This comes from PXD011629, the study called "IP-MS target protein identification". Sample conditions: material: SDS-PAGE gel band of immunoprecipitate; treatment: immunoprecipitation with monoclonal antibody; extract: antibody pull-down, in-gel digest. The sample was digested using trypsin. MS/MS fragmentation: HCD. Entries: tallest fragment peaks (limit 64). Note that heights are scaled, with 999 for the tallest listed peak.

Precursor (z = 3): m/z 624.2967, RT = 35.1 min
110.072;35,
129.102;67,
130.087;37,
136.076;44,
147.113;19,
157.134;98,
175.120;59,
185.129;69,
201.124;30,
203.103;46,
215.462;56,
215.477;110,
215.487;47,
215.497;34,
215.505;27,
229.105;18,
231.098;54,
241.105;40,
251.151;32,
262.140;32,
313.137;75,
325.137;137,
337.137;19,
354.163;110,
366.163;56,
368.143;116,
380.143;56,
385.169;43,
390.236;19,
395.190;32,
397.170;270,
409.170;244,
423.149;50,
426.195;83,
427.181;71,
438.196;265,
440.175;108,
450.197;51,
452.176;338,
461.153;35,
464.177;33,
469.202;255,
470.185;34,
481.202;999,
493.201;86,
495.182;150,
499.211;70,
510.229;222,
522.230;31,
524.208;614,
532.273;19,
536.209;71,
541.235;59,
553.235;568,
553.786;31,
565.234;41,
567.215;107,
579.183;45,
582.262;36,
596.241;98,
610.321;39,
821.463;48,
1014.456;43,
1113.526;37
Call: IATEDDLVEM[+15.9949]QGYKDK
Chance of being right: 90%
Modified residues: oxidation on M10
Molecular formula: C79H127N19O31S
Calculated mass: 1869.8666 Da
Matched intensity: 7%
From protein: Mitofusin-1 (MFN1, Q8IWA4)
Neutral mass: 1869.868 Da
Residues the ladder does not order: I1-A2, T3-L7, E9-Q11, G12-Y13
Peaks accounted for: 129.102 = y1-H2O, 130.087 = y1-NH3, 136.076 = imm(Y), 147.113 = y1, 157.134 = a2, 185.129 = b2, 262.140 = y2, 390.236 = y3, 610.321 = y5, 1014.456 = y8, 1113.526 = y9